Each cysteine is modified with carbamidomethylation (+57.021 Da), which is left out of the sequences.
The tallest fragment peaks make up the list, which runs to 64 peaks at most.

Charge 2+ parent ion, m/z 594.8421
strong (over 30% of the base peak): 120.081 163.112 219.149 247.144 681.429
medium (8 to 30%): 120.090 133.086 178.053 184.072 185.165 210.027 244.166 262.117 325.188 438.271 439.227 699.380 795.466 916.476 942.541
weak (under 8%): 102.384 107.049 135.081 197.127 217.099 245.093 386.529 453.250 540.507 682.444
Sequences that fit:
1. VFFNPLNLPK (probable, 90%)
Molecular formula: C59H89N13O13 | Calculated mass: 1187.6703 Da | Intensity explained: 62% | Bond coverage: 4 of 9 | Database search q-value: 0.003 | Observed mass: 1187.670 Da | Residues the ladder does not order: V1-F2, P5-L8, P9-K10
Fragment annotation:
- Imm-F, 120.08
- a2, 219.15
- y2, 244.17
- b2, 247.14
- int(FN), 262.12
- int(NPL), 325.19
- int(PLNL), 438.27
- int(NPLN), 439.23
- y6, 681.43
- y7, 795.47
- y8, 942.54

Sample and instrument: Peptides were generated by digestion with trypsin. Spectra were acquired by HCD fragmentation; the instrument was Q Exactive.